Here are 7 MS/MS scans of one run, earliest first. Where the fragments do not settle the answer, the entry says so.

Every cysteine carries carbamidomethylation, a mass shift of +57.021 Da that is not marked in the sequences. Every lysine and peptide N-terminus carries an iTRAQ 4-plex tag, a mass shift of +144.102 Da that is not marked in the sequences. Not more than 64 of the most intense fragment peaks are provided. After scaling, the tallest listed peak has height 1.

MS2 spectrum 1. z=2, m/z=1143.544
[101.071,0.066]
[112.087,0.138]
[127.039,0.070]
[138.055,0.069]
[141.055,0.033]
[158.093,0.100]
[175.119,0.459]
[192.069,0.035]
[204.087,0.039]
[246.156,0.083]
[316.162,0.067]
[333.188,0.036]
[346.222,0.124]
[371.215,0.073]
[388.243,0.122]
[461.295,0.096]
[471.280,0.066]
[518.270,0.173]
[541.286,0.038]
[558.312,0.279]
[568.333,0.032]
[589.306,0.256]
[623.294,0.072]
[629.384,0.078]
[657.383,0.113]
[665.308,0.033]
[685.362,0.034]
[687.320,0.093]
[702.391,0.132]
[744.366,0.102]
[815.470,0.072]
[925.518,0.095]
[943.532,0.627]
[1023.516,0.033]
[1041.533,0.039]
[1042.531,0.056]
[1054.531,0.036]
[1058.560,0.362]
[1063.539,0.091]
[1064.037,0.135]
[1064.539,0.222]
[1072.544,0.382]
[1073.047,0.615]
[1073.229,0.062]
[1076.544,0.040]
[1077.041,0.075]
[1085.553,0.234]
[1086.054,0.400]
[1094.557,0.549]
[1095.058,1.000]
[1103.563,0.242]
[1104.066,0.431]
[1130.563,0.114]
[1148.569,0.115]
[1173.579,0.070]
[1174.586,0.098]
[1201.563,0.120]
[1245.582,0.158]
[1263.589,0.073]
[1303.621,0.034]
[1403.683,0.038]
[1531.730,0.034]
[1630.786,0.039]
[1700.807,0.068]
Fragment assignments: 175.119: y1 +R | 246.156: y2 +A | 333.188: y3 +S | 518.270: y5 +GQ | 589.306: y6 +A | 702.391: y7 +I | 815.470: y8 +L | 943.532: y9 +Q | 1058.560: y10 +D | 1173.579: y11 +D | 1403.683: y13 +TE | 1531.730: y14 +Q | 388.243: b2 +SR | 158.093: y1-NH3 | 316.162: y3-NH3 | 685.362: y7-NH3 | 925.518: y9-H2O | 1041.533: y10-NH3 | 1700.807: y16-NH3 | 371.215: b2-NH3 | 471.280: b3-H3PO4 | 558.312: b4-H3PO4 | 657.383: b5-H3PO4 | 1130.563: b9-H3PO4 | 1245.582: b10-H3PO4 | 623.294: b10-H3PO4^2+ | 687.320: b11-H3PO4^2+ | 1094.557: parent-H3PO4^2+ | 101.071: immonium Q | 112.087: immonium R-NH3 | 1095.058: parent-H3PO4^2+ iso1 | 1174.586: y11 iso1
ID: SRT[Phospho]SVQTEDDQLIAGQSAR, low / SRTS[Phospho]VQTEDDQLIAGQSAR, very low

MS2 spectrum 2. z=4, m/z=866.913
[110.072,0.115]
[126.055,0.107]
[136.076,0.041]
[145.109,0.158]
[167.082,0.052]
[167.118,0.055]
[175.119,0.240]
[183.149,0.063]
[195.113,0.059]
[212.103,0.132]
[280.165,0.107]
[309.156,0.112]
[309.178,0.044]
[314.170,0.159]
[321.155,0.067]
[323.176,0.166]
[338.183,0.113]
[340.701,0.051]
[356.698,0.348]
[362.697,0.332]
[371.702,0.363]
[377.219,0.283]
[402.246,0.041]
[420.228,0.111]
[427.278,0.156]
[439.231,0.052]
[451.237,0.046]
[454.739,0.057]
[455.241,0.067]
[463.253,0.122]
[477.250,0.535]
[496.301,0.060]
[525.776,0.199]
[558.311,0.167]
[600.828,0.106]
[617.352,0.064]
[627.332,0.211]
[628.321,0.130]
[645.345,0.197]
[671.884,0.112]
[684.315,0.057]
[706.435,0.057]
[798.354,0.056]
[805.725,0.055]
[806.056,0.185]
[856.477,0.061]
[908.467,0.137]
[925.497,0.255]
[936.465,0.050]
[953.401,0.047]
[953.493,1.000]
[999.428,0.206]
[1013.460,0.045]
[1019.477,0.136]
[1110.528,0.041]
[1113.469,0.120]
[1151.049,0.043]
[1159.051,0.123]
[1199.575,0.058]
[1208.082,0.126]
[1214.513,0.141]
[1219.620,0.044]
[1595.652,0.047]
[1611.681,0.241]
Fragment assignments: 175.119: y1 +R | 338.183: y2 +Y | 439.231: y3 +T | 684.315: y5 +NM | 798.354: y6 +N | 999.428: y8 +SN | 1113.469: y9 +N | 1214.513: y10 +T | 1611.681: y14 | 1019.477: y17^2+ +PGK | 558.311: b3 +RQE | 645.345: b4 +S | 323.176: b4^2+ | 371.702: b5^2+ +P | 420.228: b6^2+ +P | 953.493: b7 +N | 477.250: b7^2+ | 525.776: b8^2+ +P | 321.155: y2-NH3 | 1110.528: y19-H3PO4^2+ | 1159.051: y20-H3PO4^2+ | 627.332: b4-H2O | 628.321: b4-NH3 | 314.170: b4-H2O^2+ | 362.697: b5-H2O^2+ | 936.465: b7-NH3 | 617.352: a4 | 925.497: a7 | 167.118: int PP-CO | 195.113: int PP | 212.103: int PN | 309.156: int PPN | 427.278: int PGK | 136.076: immonium Y | 145.109: cleaved tag
ID: RQESPPNPPIS[Phospho]PGKPANDTNSNNNMTYR, very high
PTMs: phosphorylation on S11
Bond coverage: 16 of 27
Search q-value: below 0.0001
Protein match: Activating transcription factor 7-interacting protein 1 (Atf7ip, Q7TT18)
Stretches of unproven order: R1-E3, P9-S11, P12-K14, P15-D18, S21-N22, N24-M25

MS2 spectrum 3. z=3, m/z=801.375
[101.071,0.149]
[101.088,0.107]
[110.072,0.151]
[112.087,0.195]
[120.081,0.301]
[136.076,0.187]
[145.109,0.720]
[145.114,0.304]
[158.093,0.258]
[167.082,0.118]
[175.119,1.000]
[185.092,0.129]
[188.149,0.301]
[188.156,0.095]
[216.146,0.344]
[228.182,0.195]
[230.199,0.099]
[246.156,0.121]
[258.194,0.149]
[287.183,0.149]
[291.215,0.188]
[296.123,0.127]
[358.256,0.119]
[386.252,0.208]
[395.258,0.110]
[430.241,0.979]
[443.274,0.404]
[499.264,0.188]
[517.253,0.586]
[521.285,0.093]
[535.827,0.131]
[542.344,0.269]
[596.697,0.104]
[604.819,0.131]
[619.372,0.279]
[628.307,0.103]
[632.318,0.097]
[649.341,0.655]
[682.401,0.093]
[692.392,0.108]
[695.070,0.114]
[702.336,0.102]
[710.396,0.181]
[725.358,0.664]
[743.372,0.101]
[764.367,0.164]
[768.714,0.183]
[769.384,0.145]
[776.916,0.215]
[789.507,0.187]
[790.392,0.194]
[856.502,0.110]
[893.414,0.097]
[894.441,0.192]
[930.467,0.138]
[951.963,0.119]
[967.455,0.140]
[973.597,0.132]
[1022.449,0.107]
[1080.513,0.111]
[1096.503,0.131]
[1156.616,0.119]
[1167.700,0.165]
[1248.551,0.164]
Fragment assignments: 175.119: y1 +R | 246.156: y2 +A | 430.241: y4 +PS | 216.146: b1 +A | 517.253: b3 +WD | 702.336: b5 +GQ | 604.819: b8^2+ +SFK | 790.392: b11^2+ +ENQ | 158.093: y1-NH3 | 499.264: y5-H3PO4 | 628.307: y6-H3PO4 | 725.358: y7-H3PO4 | 967.455: y9-H3PO4 | 1096.503: y10-H3PO4 | 951.963: y16-H3PO4^2+ | 894.441: b13-H2O^2+ | 188.149: a1 | 768.714: parent-H3PO4^3+ | 167.082: int PS-H2O | 185.092: int PS | 101.071: immonium Q | 112.087: immonium R-NH3 | 120.081: immonium F | 145.109: cleaved tag
ID: AWDGQSFKENQPES[Phospho]PSAR, very high
PTMs: phosphorylation on S14
Bond coverage: 8 of 17
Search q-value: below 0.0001
Protein match: Ribosomal biogenesis protein LAS1L (Las1l, A2BE28)
Stretches of unproven order: W2-D3, G4-Q5, S6-K8, E9-Q11, P12-S14, P15-S16

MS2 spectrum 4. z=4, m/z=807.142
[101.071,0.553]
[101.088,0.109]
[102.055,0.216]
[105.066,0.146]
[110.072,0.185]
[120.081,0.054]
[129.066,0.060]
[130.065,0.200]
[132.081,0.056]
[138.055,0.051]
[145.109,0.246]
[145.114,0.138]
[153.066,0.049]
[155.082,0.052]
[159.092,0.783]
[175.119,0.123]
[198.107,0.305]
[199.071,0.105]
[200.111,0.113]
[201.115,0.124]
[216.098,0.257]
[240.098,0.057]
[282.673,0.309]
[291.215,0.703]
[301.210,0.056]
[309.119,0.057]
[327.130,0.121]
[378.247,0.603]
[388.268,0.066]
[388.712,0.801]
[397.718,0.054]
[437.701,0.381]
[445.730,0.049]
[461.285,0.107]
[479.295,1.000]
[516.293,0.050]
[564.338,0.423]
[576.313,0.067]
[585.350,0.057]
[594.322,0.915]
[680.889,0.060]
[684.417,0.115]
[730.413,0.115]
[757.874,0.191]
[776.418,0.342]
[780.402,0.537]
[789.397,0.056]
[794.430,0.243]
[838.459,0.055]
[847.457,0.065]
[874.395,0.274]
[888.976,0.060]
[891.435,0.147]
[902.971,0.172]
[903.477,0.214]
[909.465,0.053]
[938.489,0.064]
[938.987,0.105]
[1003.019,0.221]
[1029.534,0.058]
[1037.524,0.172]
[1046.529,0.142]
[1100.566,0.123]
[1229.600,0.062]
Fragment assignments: 291.215: y1 +K | 378.247: y2 +S | 479.295: y3 +T | 594.322: y4 +D | 780.402: y5 +W | 301.210: b1 +R | 874.395: b6 | 437.701: b6^2+ | 461.285: y3-H2O | 576.313: y4-H2O | 891.435: y6-NH3 | 445.730: y6-H2O^2+ | 564.338: b4-H3PO4 | 282.673: b4-H3PO4^2+ | 776.418: b6-H3PO4 | 388.712: b6-H3PO4^2+ | 680.889: b10-H3PO4^2+ | 730.413: b11-H3PO4^2+ | 838.459: b13-H3PO4^2+ | 902.971: b14-H3PO4^2+ | 938.489: b15-H3PO4^2+ | 1003.019: b16-H3PO4^2+ | 1046.529: b17-H3PO4^2+ | 216.098: int NT | 327.130: int DPN | 585.350: int PNTK | 684.417: int PNTKV | 101.071: immonium Q | 102.055: immonium E | 159.092: immonium W | 145.109: cleaved tag | 903.477: b14-H3PO4^2+ iso1 | 938.987: b15-H3PO4^2+ iso1
ID: RPPS[Phospho]PDPNTKVSEEAESQQWDTSK, very high
PTMs: phosphorylation on S4
Bond coverage: 7 of 23
Protein match: Spectrin beta chain, non-erythrocytic 1 (Sptbn1, Q62261)
Stretches of unproven order: P2-D6, P7-Q19

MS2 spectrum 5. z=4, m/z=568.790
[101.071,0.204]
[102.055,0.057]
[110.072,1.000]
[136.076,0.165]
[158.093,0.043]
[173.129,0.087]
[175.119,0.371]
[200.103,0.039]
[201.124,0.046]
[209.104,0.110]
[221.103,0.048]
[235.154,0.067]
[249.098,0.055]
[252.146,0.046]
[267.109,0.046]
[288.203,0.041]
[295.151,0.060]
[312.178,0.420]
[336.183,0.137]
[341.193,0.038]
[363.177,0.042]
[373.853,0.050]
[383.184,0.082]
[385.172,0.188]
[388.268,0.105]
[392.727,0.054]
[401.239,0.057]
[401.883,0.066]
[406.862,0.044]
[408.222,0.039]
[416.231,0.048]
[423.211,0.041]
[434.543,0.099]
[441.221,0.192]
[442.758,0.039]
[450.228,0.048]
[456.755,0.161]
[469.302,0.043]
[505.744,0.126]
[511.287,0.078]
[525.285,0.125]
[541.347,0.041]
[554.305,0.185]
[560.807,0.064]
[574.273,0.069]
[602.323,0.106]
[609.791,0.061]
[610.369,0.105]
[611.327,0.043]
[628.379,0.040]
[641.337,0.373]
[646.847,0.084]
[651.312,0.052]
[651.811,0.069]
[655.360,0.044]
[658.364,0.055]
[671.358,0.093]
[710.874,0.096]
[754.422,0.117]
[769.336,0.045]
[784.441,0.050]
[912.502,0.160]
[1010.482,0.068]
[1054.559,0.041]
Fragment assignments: 175.119: y1 +R | 312.178: y2 +H | 441.221: y3 +E | 554.305: y4 +L | 641.337: y5 +S | 754.422: y6 +L | 252.146: y6^3+ | 1054.559: y9 +TAQ | 769.336: b5 | 385.172: b5^2+ | 1010.482: b7 +LQ | 505.744: b7^2+ | 574.273: b8^2+ +H | 383.184: b8^3+ | 609.791: b9^2+ +A | 406.862: b9^3+ | 158.093: y1-NH3 | 295.151: y2-NH3 | 423.211: y3-H2O | 469.302: b3-H3PO4 | 235.154: b3-H3PO4^2+ | 671.358: b5-H3PO4 | 336.183: b5-H3PO4^2+ | 784.441: b6-H3PO4 | 392.727: b6-H3PO4^2+ | 912.502: b7-H3PO4 | 456.755: b7-H3PO4^2+ | 525.285: b8-H3PO4^2+ | 560.807: b9-H3PO4^2+ | 611.327: b10-H3PO4^2+ | 651.312: b10-H2O^2+ | 646.847: b11-H3PO4^2+ | 710.874: b12-H3PO4^2+ | 173.129: int LS-CO | 200.103: int AQ | 201.124: int LS | 209.104: int HA | 249.098: int EH-H2O | 267.109: int EH | 101.071: immonium Q | 102.055: immonium E | 110.072: immonium H | 651.811: b10-H2O^2+ iso1
ID: RVS[Phospho]SDLQHATAQLSLEHR, high
PTMs: phosphorylation on S3
Bond coverage: 10 of 17
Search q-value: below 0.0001
Protein match: ETS domain-containing transcription factor ERF (Erf, P70459)
Stretches of unproven order: R1-D5, L6-Q7, T10-Q12

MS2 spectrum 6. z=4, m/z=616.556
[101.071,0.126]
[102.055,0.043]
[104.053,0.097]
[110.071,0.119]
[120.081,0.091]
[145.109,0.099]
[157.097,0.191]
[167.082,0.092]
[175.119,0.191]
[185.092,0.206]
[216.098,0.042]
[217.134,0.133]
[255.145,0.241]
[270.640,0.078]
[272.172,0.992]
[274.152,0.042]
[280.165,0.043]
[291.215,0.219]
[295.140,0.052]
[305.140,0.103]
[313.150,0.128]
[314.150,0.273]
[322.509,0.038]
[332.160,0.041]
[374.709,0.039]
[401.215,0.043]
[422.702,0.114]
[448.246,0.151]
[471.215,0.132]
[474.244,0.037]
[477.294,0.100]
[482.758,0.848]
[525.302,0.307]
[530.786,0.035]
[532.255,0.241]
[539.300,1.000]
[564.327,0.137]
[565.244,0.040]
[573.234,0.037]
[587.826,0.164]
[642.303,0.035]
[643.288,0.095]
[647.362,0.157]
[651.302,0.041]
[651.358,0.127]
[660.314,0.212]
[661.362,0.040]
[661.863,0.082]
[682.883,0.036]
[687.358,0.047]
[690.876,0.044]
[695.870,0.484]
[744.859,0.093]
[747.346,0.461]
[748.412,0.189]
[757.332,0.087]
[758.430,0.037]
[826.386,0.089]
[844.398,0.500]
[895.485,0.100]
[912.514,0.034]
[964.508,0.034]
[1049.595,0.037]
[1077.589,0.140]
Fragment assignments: 175.119: y1 +R | 272.172: y2 +P | 401.215: y3 +E | 532.255: y4 +M | 660.314: y5 +Q | 747.346: y6 +S | 844.398: y7 +P | 422.702: y7^2+ | 274.152: b1 +E | 758.430: b5 | 895.485: b6 +H | 448.246: b6^2+ | 255.145: y2-NH3 | 642.303: y5-H2O | 643.288: y5-NH3 | 826.386: y7-H2O | 964.508: b7-H3PO4 | 482.758: b7-H3PO4^2+ | 1077.589: b8-H3PO4 | 539.300: b8-H3PO4^2+ | 587.826: b9-H3PO4^2+ | 661.362: b10-H3PO4^2+ | 744.859: b11-H2O^2+ | 157.097: int PS-CO | 167.082: int PS-H2O | 185.092: int PS | 216.098: int TN | 295.140: int PSQ-H2O | 313.150: int PSQ | 314.150: int PFS-H2O | 332.160: int PFS | 573.234: int PSQME | 101.071: immonium Q | 102.055: immonium E | 104.053: immonium M | 110.071: immonium H | 120.081: immonium F | 145.109: cleaved tag
ID: ELTNRHS[Phospho]LPFSLPSQMEPR, very high
PTMs: phosphorylation on S7
Bond coverage: 10 of 18
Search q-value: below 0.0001
Protein match: E3 ubiquitin-protein ligase CBL (Cbl, P22682)
Stretches of unproven order: L2-R5, S7-L12

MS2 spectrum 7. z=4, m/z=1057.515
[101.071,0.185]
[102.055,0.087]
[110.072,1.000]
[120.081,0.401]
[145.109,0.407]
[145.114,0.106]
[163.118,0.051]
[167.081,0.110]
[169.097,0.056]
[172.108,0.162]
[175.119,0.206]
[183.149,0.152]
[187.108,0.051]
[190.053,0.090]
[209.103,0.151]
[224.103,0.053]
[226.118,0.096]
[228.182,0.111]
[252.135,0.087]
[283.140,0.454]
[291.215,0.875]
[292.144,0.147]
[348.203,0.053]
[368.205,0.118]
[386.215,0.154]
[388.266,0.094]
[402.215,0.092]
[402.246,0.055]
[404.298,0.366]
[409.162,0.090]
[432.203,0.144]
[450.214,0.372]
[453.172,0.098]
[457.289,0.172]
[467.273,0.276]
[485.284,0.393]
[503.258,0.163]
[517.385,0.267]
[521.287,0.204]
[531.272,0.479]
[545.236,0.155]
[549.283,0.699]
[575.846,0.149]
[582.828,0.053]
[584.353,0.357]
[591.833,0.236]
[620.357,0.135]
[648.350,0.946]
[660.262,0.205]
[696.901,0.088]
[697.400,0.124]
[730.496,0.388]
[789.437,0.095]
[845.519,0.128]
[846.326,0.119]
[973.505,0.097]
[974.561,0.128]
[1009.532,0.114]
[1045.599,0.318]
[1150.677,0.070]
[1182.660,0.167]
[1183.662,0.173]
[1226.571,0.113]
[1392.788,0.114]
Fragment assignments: 291.215: y1 +K | 404.298: y2 +L | 517.385: y3 +L | 730.496: y6 +GGV | 845.519: y7 +D | 974.561: y8 +E | 1045.599: y9 +A | 1182.660: y10 +H | 591.833: y10^2+ | 1392.788: y12 +PI | 696.901: y12^2+ | 292.144: b1 +M[Oxidation] | 450.214: b3 +AS | 549.283: b4 +V | 648.350: b5 +V | 582.828: y10-H2O^2+ | 386.215: b3-CH4SO | 432.203: b3-H2O | 485.284: b4-CH4SO | 531.272: b4-H2O | 584.353: b5-CH4SO | 521.287: a4 | 620.357: a5 | 169.097: int SV-H2O | 187.108: int SV | 209.103: int HA | 226.118: int QP | 283.140: int PGQ | 348.203: int PIH | 402.246: int KE | 453.172: int HAED | 545.236: int PGQFD | 660.262: int PGQFDD | 101.071: immonium Q | 102.055: immonium E | 110.072: immonium H | 120.081: immonium F | 145.109: cleaved tag | 697.400: y12^2+ iso1 | 1183.662: y10 iso1
ID: M[Oxidation]ASVVPGQFDDADS[Phospho]SDSENKELQPIHAEDGGVLLK, very low / M[Oxidation]ASVVPGQFDDADSS[Phospho]DSENKELQPIHAEDGGVLLK, very low / M[Oxidation]ASVVPGQFDDADSSDS[Phospho]ENKELQPIHAEDGGVLLK, very low
Protein match: Serine/threonine-protein kinase RIO1 (Riok1, Q922Q2)

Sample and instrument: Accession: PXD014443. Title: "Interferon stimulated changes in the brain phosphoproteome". The analysed material came from Mus musculus. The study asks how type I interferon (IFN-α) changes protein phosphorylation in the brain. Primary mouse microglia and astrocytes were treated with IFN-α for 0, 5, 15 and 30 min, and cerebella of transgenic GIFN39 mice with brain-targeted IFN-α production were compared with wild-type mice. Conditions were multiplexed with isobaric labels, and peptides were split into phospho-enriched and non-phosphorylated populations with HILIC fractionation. Recorded for this sample: material: primary astrocytes; extract: singly phosphorylated peptides; fraction: 2. Proteins were digested with trypsin. MS used: Q Exactive.